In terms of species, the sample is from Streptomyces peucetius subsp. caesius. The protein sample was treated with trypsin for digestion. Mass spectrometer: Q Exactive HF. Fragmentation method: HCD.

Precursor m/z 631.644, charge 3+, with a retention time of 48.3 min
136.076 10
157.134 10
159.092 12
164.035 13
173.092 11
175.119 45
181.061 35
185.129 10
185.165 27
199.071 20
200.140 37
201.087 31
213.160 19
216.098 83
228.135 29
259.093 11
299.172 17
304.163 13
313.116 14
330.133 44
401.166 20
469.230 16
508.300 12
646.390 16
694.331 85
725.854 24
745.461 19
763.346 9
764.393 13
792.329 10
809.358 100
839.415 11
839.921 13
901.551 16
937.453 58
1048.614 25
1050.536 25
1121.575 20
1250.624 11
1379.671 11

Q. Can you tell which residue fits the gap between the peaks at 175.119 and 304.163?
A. The gap amounts to 129.044; the matching residue is glutamate (E) at residue mass 129.043.

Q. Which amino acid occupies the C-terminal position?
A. Arginine, written R.

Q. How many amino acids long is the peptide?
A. 16 amino acid residues.

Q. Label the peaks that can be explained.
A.
internal LA-CO	157.134
imm(W)	159.092
internal AE-CO	173.092
y1	175.119
internal LA	185.129
b2-NH3	199.071
internal NL-CO	200.140
internal AE	201.087
b2	216.098
internal NL	228.135
internal EE	259.093
internal NLA	299.172
y2	304.163
b3-NH3	313.116
internal AEEA	401.166
y7 2+	469.230
y5	694.331
y12 2+	725.854
y6-NH3	792.329
y6	809.358
y14 2+	839.415
y14 2+ iso1	839.921
y7	937.453
y8	1050.536
y9	1121.575
y10	1250.624
y11	1379.671

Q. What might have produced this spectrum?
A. SQNLAEEAIKN[+0.9840]GFWER (99%)

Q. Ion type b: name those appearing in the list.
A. b2.

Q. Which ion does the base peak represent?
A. The peak at m/z 809.358 is assigned to y6, which represents the last 6 residues (NGFWER), charge 1+.

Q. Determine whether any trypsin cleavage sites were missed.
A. missed=1; after K10.

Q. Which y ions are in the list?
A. y1, y2, y5, y6, y7, y8, y9, y10, y11, y12 and y14.